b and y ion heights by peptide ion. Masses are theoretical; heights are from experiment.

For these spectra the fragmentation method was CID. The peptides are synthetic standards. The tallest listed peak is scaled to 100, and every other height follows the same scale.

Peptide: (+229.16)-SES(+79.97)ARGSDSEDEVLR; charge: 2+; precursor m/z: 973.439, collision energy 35
[288.203]=1 y2;
[317.202]=2 b1;
[387.271]=7 y3;
[446.245]=10 b2;
[492.721]=2 b7^2;
[516.314]=51 y4;
[553.752]=1 y10^2;
[593.751]=1 b9^2;
[613.243]=4 b3;
[631.341]=15 y5;
[658.272]=4 b10^2;
[667.321]=5 y12^2;
[684.280]=1 b4;
[715.785]=10 b11^2;
[760.384]=7 y6;
[780.307]=3 b12^2;
[815.341]=4 y14^2;
[829.841]=35 b13^2;
[840.381]=8 b5;
[847.416]=100 y7;
[886.383]=10 b14^2;
[897.403]=9 b6;
[962.443]=3 y8;
[984.435]=3 b7;
[1049.475]=3 y9;
[1099.462]=47 b8;
[1106.496]=12 y10;
[1186.494]=2 b9;
[1262.597]=3 y11;
[1315.536]=8 b10;
[1333.634]=24 y12;
[1430.563]=18 b11;
[1500.633]=6 y13;
[1559.606]=3 b12;
[1658.674]=1 b13;
[1771.759]=5 b14

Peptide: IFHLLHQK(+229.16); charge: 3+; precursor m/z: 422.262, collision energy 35
[252.671]=4 y2^2;
[261.160]=9 b2;
[312.697]=1 b5^2;
[321.200]=12 y3^2;
[376.276]=13 y1;
[377.742]=13 y4^2;
[381.227]=8 b6^2;
[398.219]=9 b3;
[434.284]=14 y5^2;
[445.256]=6 b7^2;
[502.814]=100 y6^2;
[504.334]=15 y2;
[511.303]=5 b4;
[576.348]=46 y7^2;
[624.387]=2 b5;
[641.393]=3 y3;
[754.477]=3 y4;
[761.446]=3 b6

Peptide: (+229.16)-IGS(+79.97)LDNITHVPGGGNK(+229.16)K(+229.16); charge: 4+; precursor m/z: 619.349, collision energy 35
[372.569]=1 y7^3;
[376.276]=2 y1;
[451.279]=2 y9^3;
[481.313]=2 y5^2;
[484.961]=2 y10^3;
[509.824]=2 y6^2;
[522.656]=1 y11^3;
[558.351]=100 y7^2;
[560.670]=6 y12^3;
[567.274]=1 b3;
[599.012]=7 y13^3;
[607.885]=6 y8^2;
[630.813]=28 b9^2;
[636.707]=4 y14^3;
[676.414]=6 y9^2;
[680.358]=32 b4;
[726.938]=3 y10^2;
[795.385]=4 b5;
[909.428]=2 b6;
[1022.512]=2 b7

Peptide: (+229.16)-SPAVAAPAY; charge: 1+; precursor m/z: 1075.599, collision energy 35
[317.202]=2 b1;
[350.171]=1 y3;
[485.292]=10 b3;
[584.361]=27 b4;
[655.398]=51 b5;
[726.435]=100 b6;
[759.404]=8 y8;
[823.488]=2 b7;
[894.525]=32 b8

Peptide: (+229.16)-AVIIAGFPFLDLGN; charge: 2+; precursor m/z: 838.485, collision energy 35
[301.207]=2 b1;
[303.166]=1 y3;
[400.276]=10 b2;
[418.193]=3 y4;
[513.360]=21 b3;
[531.277]=3 y5;
[626.444]=26 b4;
[678.346]=2 y6;
[697.481]=26 b5;
[754.502]=7 b6;
[775.398]=60 y7;
[901.571]=100 b7;
[922.467]=4 y8;
[979.488]=15 y9;
[998.624]=1 b8;
[1050.526]=17 y10;
[1145.692]=10 b9;
[1163.609]=14 y11;
[1258.776]=8 b10;
[1276.694]=6 y12;
[1373.803]=8 b11;
[1375.762]=1 y13